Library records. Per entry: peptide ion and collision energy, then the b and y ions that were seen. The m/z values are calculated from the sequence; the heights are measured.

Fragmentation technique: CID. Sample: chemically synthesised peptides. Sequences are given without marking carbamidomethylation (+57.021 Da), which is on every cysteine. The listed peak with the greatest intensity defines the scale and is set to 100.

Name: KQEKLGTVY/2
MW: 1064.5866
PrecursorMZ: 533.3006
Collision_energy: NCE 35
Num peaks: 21
182.081 20 y1
257.161 10 b2
281.150 23 y2
314.195 1 b5²⁺
342.706 4 b6²⁺
382.197 4 y3
386.203 22 b3
393.229 4 b7²⁺
405.224 1 y7²⁺
439.219 4 y4
442.764 84 b8²⁺
469.253 16 y8²⁺
514.298 23 b4
552.303 8 y5
627.382 19 b5
680.398 27 y6
684.404 13 b6
785.452 25 b7
809.440 73 y7
884.520 20 b8
937.499 100 y8

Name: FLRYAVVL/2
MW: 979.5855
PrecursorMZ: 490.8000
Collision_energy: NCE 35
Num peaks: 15
231.170 23 y2
261.160 2 b2
330.239 2 y3
375.719 9 b6²⁺
401.276 1 y4
417.261 3 b3
417.266 3 y7²⁺
425.253 100 b7²⁺
564.339 2 y5
580.324 1 b4
651.361 5 b5
720.440 5 y6
750.430 61 b6
833.524 1 y7
849.498 54 b7

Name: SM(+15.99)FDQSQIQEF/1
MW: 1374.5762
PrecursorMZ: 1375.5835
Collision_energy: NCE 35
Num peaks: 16
382.143 1 b3
423.187 2 y3
497.170 5 b4
536.271 2 y4
625.229 12 b5
664.330 6 y5
712.261 7 b6
751.362 8 y6
840.319 24 b7
879.421 7 y7
953.403 87 b8
994.448 6 y8
1081.462 39 b9
1141.516 12 y9
1210.505 100 b10
1288.551 1 y10

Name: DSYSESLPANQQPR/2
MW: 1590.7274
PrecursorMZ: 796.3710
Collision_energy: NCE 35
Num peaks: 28
272.172 4 y2
366.130 1 b3
400.230 4 y3
405.714 1 y7²⁺
453.162 1 b4
462.257 1 y8²⁺
528.289 3 y4
570.294 1 y10²⁺
582.204 2 b5
613.810 3 y11²⁺
642.332 4 y5
669.236 4 b6
695.341 2 y12²⁺
713.369 2 y6
738.857 2 y13²⁺
782.320 20 b7
810.422 100 y7
879.373 1 b8
923.506 9 y8
950.410 1 b9
1010.538 11 y9
1064.453 1 b10
1139.580 2 y10
1192.512 4 b11
1226.612 2 y11
1320.570 6 b12
1389.676 1 y12
1417.623 1 b13